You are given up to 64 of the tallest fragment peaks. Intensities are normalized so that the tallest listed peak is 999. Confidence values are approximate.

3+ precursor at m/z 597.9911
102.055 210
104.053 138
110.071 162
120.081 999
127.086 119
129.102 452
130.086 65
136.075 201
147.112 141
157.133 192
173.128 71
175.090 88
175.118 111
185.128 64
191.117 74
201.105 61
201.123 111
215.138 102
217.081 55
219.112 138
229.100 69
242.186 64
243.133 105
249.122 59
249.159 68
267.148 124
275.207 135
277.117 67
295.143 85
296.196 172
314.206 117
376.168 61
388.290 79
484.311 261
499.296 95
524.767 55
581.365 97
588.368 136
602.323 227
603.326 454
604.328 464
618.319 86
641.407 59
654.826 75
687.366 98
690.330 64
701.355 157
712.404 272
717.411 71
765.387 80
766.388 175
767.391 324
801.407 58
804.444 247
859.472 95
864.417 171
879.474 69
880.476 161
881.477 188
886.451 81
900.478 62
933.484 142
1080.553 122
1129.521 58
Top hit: KLEIPMFESQ[Deamidated]AEIKK - near certain
Calculated mass: 1790.9488 Da; Mass error: +1.5 ppm; Cleavages seen: 11 of 14; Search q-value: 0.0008; Protein match: Uncharacterized protein LOC116306924 isoform X3 (LOC116306924, A0A6P8J0F4); Order not fixed by the main ion series: K1-L2, E3-I4, A11-E12
Ion assignments: 102.055 -> Imm-E; 104.053 -> Imm-M; 120.081 -> Imm-F; 129.102 -> y_1-H2O; 130.086 -> y_1-NH3; 147.112 -> y_1; 242.186 -> b_2; 275.207 -> y_2; 376.168 -> internal-PMF; 388.290 -> y_3; 484.311 -> b_4; 581.365 -> b_5; 588.368 -> y_5; 654.826 -> y_11(2+); 712.404 -> b_6; 717.411 -> y_6; 804.444 -> y_7; 859.472 -> b_7; 933.484 -> y_8; 1080.553 -> y_9

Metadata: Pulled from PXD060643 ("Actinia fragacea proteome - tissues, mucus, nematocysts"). Biological source: Actinia fragacea. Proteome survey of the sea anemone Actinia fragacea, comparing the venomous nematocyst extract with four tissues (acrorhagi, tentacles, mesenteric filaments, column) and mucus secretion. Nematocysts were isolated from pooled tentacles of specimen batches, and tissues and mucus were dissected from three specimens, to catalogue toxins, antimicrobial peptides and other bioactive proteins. Experimental condition: material: nematocysts; extract: SDT buffer protein extract, trypsin digest. Protein cleavage by trypsin. The experiment used Q Exactive HF as its mass spectrometer.